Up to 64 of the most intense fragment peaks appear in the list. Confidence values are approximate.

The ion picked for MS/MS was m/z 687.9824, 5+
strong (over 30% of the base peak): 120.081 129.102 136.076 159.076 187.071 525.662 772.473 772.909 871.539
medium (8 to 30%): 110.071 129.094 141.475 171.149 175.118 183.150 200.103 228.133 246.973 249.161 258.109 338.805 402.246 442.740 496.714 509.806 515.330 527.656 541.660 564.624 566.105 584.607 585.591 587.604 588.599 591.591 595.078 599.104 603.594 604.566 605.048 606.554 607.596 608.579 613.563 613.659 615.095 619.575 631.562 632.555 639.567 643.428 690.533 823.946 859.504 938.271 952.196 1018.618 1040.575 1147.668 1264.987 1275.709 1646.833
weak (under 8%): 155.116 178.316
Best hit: DAAQVVVAGRSIFKIYAIEEEQFVEKLNLR
Certainty: 90%
Other possibilities: none
PTMs: none; Molecular formula: C156H251N41O46; Calculated monoisotopic mass: 3434.8562 Da; Matched intensity: 35%; Bond coverage: 11 of 29; Organism: Homo sapiens; Residues the ladder does not order: D1-A2, Q4-A17, I18-E20, E21-Q22, N28-L29
Identified fragments: 136.076 Y immonium, 159.076 a2, 187.071 b2, 120.081 F immonium, 772.473 y6, 871.539 y7, 258.109 b3, 643.428 y5, 402.246 y3, 1018.618 y8, 1275.709 y10, 515.330 y4, 823.946 y13²⁺, 509.806 y8²⁺, 175.118 y1, 228.133 int VAG

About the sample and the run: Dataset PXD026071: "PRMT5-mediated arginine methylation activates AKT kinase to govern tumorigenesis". Source species: Homo sapiens. HA-AKT1 immunoprecipitated from transfected HEK293T cells, SDS-PAGE band excised, trypsin digested; EASY nLC 1200, C18 50 cm column, 180 min gradient; Orbitrap Fusion Lumos DDA with HCD; MaxQuant search. Sample details: strain: HEK293T; material: cells; genotype: HA-AKT1 overexpression; time: 48 h post transfection; extract: HA immunoprecipitation, AKT1 gel band. Proteins were subjected to digestion with trypsin. Note that the data were acquired on Orbitrap Fusion Lumos with HCD fragmentation.